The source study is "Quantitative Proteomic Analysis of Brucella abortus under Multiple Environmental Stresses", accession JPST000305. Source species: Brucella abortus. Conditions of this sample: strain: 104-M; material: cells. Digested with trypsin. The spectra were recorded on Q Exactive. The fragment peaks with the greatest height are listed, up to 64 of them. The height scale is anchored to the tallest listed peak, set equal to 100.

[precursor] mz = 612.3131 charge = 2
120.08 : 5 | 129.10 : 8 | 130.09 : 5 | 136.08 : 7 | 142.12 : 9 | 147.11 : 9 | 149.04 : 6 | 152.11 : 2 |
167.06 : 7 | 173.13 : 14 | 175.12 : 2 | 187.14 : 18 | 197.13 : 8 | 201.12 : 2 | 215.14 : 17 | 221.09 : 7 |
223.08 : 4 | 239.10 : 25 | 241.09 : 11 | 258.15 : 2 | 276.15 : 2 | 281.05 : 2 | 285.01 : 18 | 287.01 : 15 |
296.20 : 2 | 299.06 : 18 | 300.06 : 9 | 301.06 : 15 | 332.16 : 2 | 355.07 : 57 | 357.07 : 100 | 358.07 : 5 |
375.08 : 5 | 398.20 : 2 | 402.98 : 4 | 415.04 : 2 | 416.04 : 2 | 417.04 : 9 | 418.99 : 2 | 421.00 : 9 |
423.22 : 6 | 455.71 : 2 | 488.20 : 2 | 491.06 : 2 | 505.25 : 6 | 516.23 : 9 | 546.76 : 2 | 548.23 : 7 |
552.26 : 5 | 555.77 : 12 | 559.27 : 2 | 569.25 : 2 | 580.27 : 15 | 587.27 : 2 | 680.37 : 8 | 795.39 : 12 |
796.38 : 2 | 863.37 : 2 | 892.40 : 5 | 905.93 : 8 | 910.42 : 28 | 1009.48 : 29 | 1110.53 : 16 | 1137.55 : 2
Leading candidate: ITVN(deam)DKEFEK - 99%
Molecular formula: C54H86N12O20; Calculated monoisotopic mass: 1222.6081 Da; Mass error: +2.9 ppm; Share of listed intensity explained: 33%; Backbone bonds with an ion: 9 of 9; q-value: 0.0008; Measured neutral mass: 1222.612 Da; Order not shown by the fragments: none
Peak identities: 147.11 (y1); 276.15 (y2); 423.22 (y3); 552.26 (y4); 680.37 (y5); 795.39 (y6); 398.20 (y6++); 910.42 (y7); 455.71 (y7++); 1009.48 (y8); 505.25 (y8++); 1110.53 (y9); 555.77 (y9++); 215.14 (b2); 129.10 (y1-H2O); 130.09 (y1-NH3); 258.15 (y2-H2O); 892.40 (y7-H2O); 546.76 (y9-H2O++); 197.13 (b2-H2O); 296.20 (b3-H2O); 187.14 (a2); 488.20 (internal-N(deam)DKE); 120.08 (imm F)